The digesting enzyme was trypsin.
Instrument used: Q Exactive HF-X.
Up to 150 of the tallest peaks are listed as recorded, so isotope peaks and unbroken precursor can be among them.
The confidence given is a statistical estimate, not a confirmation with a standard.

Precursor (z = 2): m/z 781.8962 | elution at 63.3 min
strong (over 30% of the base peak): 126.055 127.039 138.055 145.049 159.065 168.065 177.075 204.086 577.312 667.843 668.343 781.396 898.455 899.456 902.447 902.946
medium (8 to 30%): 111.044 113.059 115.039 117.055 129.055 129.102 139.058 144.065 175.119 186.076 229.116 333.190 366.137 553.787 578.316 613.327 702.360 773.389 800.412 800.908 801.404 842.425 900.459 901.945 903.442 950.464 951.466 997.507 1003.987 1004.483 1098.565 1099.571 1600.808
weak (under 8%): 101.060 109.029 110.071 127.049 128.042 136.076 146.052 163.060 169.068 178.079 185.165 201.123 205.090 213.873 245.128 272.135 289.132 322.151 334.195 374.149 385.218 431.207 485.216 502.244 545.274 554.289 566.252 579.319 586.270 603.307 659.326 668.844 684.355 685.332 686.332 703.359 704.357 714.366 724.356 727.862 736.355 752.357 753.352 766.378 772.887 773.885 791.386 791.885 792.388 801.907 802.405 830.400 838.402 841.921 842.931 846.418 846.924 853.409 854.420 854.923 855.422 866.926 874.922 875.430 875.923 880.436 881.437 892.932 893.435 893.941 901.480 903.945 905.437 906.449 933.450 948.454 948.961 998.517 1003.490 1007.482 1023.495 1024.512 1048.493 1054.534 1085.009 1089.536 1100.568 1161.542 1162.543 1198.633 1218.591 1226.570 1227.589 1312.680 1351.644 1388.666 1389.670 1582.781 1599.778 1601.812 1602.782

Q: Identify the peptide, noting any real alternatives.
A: {"LDVERPSYSNLNR": "99%"}

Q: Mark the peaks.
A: imm(Y) 136.076, y1 175.119, a2 201.123, b2 229.116, y2-NH3 272.135, y3-NH3 385.218, y9-NH3++ 545.274, y9++ 553.787, y9++ M+1 554.289, y5 603.307, b5 613.327, y11-NH3++ 659.326, y11++ 667.843, y11++ M+1 668.343, y11++ M+2 668.844, y6 766.378, p-H2O++ 772.887, p-NH3++ 773.389, p-NH3++ M+1 773.885, y7 853.409, y8-NH3 933.450, y8 950.464, y8 M+1 951.466, y9-NH3 1089.536, b10 1161.542, b10 M+1 1162.543, y10-NH3 1218.591, b12 1388.666, b12 M+1 1389.670

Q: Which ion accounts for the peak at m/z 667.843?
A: m/z 667.843 is y11++: the last 11 residues (VERPSYSNLNR), charge 2+.

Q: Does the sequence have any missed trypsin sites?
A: Missed sites: 0.

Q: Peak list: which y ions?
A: y1, y5, y6, y7, y8, y9 and y11.